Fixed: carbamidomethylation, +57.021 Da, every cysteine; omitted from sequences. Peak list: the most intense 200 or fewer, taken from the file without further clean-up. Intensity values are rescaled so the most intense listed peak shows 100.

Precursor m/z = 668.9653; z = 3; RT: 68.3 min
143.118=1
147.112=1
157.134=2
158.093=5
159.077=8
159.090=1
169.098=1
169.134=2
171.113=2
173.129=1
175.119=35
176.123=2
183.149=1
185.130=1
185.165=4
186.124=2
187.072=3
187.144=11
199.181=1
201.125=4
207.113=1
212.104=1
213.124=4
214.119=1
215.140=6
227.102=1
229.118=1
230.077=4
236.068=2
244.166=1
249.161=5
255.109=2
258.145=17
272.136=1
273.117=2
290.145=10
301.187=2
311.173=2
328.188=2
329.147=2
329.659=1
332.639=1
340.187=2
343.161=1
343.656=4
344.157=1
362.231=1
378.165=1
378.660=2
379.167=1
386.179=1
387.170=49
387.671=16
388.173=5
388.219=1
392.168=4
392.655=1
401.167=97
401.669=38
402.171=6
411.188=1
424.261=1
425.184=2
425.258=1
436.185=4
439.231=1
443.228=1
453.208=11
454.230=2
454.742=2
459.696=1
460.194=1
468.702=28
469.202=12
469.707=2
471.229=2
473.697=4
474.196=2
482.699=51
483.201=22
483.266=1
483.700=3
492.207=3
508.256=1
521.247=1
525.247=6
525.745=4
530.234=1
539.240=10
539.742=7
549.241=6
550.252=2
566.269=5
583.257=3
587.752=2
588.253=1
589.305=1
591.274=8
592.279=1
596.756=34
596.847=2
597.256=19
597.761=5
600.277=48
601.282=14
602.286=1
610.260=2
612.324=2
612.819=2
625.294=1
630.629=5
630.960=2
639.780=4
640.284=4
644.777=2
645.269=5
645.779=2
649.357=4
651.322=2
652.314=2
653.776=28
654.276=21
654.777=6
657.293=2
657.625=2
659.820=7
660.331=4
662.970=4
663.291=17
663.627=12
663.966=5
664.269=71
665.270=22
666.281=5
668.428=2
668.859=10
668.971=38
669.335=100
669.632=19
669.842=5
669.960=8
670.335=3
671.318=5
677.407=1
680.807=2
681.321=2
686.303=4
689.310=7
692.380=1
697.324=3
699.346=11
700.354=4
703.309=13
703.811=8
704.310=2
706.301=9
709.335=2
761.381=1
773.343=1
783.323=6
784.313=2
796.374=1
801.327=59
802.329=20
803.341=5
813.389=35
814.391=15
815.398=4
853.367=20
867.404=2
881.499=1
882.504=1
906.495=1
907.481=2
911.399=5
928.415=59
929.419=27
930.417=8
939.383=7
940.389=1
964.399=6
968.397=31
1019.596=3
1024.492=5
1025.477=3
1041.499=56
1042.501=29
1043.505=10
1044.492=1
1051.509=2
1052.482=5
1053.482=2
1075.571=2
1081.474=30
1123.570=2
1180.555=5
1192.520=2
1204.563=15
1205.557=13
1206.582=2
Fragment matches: y(1) = 175.119; y(2) = 290.145; y(3) = 453.208; y(4) = 600.277; y(5) = 699.346; y(6) = 813.389; y(7) = 928.415; y(8) = 1041.499; y(9) = 1204.563; y(10)^2 = 671.318; b(2) = 272.136; b(3) = 386.179; b(4) = 549.241; b(5) = 664.269; b(5)^2 = 332.639; b(6) = 801.327; b(6)^2 = 401.167; b(7) = 964.399; b(7)^2 = 482.699; b(8)^2 = 539.240; b(9)^2 = 596.756; b(10)^2 = 653.776; b(11)^2 = 703.309; y(1)-17 = 158.093; y(2)-17 = 273.117; y(3)-17 = 436.185; b(2)-17 = 255.109; b(6)-18 = 783.323; b(6)-17^2 = 392.655; b(7)-18^2 = 473.697; b(8)-18^2 = 530.234; b(9)-18^2 = 587.752; b(10)-18^2 = 644.777; a(4) = 521.247; parent-17^3 = 663.291; parent^3 = 668.971; int NV-28 = 186.124; int LD-28 = 201.125; int NV = 214.119; int LD = 229.118; int DN = 230.077; int DNV = 329.147; int LDN = 343.161; y(1) isotope = 176.123; b(6)^2 isotope = 401.669; b(6)^2 2nd isotope = 402.171; b(7)-18^2 isotope = 474.196; b(7)^2 isotope = 483.201; b(7)^2 2nd isotope = 483.700; b(8)^2 isotope = 539.742; b(9)-18^2 isotope = 588.253; b(9)^2 isotope = 597.256; b(9)^2 2nd isotope = 597.761; y(4) isotope = 601.282; y(4) 2nd isotope = 602.286; b(10)^2 isotope = 654.276; b(10)^2 2nd isotope = 654.777; parent-17^3 isotope = 663.627; parent-17^3 2nd isotope = 663.966; b(5) isotope = 665.270; y(5) isotope = 700.354; b(11)^2 isotope = 703.811; b(11)^2 2nd isotope = 704.310; b(6) isotope = 802.329; y(6) isotope = 814.391; y(6) 2nd isotope = 815.398; y(7) isotope = 929.419; y(7) 2nd isotope = 930.417; y(8) isotope = 1042.501; y(8) 2nd isotope = 1043.505; y(9) isotope = 1205.557
Interpretation: DRNYDHYLDNVFYDR
Est. probability: 0.99
Chemical formula: C89H121N25O29; Intensity explained: 62%; Bond coverage: 13 of 14; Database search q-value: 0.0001; Order taken from the database: D1-R2

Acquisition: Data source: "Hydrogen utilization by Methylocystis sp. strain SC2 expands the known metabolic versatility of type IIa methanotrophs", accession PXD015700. Sample species: Methylocystis hydrogenophila. Experimental condition: strain: SC2; material: cells. Peptides were produced with trypsin as the protease. Instrument: Q Exactive.